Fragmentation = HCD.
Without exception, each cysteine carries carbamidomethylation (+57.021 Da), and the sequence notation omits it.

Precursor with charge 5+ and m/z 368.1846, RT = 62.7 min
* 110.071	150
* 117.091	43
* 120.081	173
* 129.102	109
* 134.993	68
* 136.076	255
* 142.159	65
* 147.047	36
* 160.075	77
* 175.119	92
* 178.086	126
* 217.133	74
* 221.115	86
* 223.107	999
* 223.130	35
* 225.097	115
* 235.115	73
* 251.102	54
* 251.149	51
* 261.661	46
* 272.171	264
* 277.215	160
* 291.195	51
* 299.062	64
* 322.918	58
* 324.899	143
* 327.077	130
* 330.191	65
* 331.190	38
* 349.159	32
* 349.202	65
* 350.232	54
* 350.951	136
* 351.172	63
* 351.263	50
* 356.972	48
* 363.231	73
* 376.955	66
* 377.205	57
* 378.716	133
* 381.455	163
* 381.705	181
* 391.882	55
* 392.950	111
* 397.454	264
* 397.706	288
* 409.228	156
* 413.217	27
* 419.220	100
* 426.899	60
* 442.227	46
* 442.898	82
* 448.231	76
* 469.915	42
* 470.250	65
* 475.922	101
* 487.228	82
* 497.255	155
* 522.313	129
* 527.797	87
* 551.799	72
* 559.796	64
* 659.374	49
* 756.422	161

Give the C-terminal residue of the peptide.
R, arginine.

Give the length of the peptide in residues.
Residue count: 15.

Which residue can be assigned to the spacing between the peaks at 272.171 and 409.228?
The spacing comes out at 137.057. That corresponds to histidine (H), residue mass 137.059.

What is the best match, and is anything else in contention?
SYPFSHSM(ox)KPHLHPR
Assignment confidence: almost certain, 99%

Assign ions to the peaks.
175.119 -> y1, 272.171 -> y2, 409.228 -> y3, 522.313 -> y4, 261.661 -> y4(2+), 659.374 -> y5, 330.191 -> y5(2+), 756.422 -> y6, 378.716 -> y6(2+), 559.796 -> y9(2+), 419.220 -> y10(3+), 448.231 -> y11(3+), 497.255 -> y12(3+), 251.102 -> b2, 527.797 -> y9-CH4SO(2+), 223.107 -> a2, 225.097 -> int(SH), 251.149 -> int(HL), 110.071 -> H immonium, 120.081 -> F immonium, 136.076 -> Y immonium

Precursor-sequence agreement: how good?
From the calculated m/z, 368.1851, an error of -1.3 ppm follows.

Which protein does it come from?
Lysozyme g-like protein 2 (LYG2, Q86SG7), residues 20 to 34.

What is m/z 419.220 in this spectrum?
The peak at m/z 419.220 comes from y10(3+), that is, the last 10 residues (HSMKPHLHPR), charge 3+.